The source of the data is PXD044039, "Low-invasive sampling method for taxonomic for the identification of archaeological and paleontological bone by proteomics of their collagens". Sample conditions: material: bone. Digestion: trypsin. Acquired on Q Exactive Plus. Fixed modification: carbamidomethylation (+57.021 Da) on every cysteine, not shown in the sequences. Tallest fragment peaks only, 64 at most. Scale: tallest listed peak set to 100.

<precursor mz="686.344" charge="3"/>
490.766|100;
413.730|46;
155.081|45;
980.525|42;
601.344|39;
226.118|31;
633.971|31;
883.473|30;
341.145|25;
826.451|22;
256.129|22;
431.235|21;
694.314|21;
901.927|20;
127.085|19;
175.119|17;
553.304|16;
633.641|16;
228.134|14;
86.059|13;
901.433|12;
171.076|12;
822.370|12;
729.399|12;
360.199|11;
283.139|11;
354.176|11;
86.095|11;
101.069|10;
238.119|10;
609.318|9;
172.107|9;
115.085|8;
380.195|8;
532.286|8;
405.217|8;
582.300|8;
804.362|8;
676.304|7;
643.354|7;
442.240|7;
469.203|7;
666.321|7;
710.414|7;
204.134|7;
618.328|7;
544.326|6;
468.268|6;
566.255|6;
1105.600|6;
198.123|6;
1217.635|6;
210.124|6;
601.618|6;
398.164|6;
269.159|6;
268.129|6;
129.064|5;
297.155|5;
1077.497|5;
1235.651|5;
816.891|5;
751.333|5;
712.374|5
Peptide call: GAPGADGPAGAPGTPGPQGIAGQR
How sure: high, 99%
Modifications: none; Chemical formula: C86H137N29O30; Matched intensity: 73%; Precursor neutral mass: 2056.010 Da; Stretches of unproven order: G1-A2, G7-A9, P12-T14, G19-I20, G22-Q23
Fragment annotation: immonium L/I 86.10 | a2 101.07 | b2 129.06 | internal PG 155.08 | y1 175.12 | a3 198.12 | b3 226.12 | internal PGT-H2O 238.12 | internal PGT 256.13 | b4 283.14 | internal APGA 297.16 | internal PGAD 341.15 | b5 354.18 | y3 360.20 | internal PGPQ 380.20 | internal PGADG 398.16 | y8-NH3++ 405.22 | y8++ 413.73 | y4 431.24 | y9++ 442.24 | b6 469.20 | y10++ 490.77 | y11-H2O++ 532.29 | y6 601.34 | y13-H2O++ 609.32 | y13++ 618.33 | a9 666.32 | b9-H2O 676.30 | b9 694.31 | y7-NH3 712.37 | y7 729.40 | b10 751.33 | b11-H2O 804.36 | b11 822.37 | y8 826.45 | y9 883.47 | y10 980.53 | b14 1077.50 | y13-H2O 1217.64 | y13 1235.65